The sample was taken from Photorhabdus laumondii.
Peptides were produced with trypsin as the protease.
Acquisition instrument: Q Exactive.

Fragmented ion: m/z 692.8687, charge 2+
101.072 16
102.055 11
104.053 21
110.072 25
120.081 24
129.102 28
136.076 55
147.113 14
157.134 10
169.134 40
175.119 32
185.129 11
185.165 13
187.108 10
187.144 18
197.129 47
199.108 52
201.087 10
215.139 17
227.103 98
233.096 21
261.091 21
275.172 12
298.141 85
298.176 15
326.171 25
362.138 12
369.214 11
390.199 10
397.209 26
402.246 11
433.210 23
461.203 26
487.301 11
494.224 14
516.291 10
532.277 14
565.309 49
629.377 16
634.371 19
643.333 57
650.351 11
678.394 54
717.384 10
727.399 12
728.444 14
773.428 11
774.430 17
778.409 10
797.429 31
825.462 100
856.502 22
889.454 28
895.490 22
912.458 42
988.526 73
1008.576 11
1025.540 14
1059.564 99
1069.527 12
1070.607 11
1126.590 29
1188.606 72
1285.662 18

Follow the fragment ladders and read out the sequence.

The precursor, m/z 692.8687 with charge state 2+, has neutral mass 1383.723 Da.

Start at 19.018 (water plus a proton) and follow the y series from the C-terminus:
y1 175.119: +156.101 = R
y3 402.246: +227.127 = a gap that could be A + R, or L/I + N, or Q + V
y4 565.309: +163.063 = Y
y5 678.394: +113.085 = L/I
y6 825.462: +147.068 = F
y7 988.526: +163.064 = Y
y8 1059.564: +71.038 = A
y9 1188.606: +129.042 = E
y10 1285.662: +97.056 = P
MH+ minus the last y ion: 99.07 = V

b ladder from the N-terminus, baseline proton = 1.007:
b2 197.129: +196.122 = a gap that could be P + V
b3 326.171: +129.042 = E
b4 397.209: +71.038 = A

Combined: VPEAYFLY<227.127>R. These steps give only the mass of each gap. Read L as L or I.

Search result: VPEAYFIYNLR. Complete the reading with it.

227.127 Da is NL, whose residues add up to 227.127.
Calculated mass 1383.719 Da; observed 1383.723 Da.

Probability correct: 99%
Peak identities: 175.119: y1 +R | 402.246: y3 +NL | 565.309: y4 +Y | 678.394: y5 +I | 825.462: y6 +F | 988.526: y7 +Y | 1059.564: y8 +A | 1188.606: y9 +E | 1285.662: y10 +P | 643.333: y10²⁺ | 197.129: b2 +VP | 326.171: b3 +E | 397.209: b4 +A | 169.134: a2 | 298.176: a3 | 369.214: a4 | 199.108: int(PE-CO) | 201.087: int(EA) | 227.103: int(PE) | 298.141: int(PEA) | 461.203: int(PEAY) | 102.055: imm. E | 120.081: imm. F | 136.076: imm. Y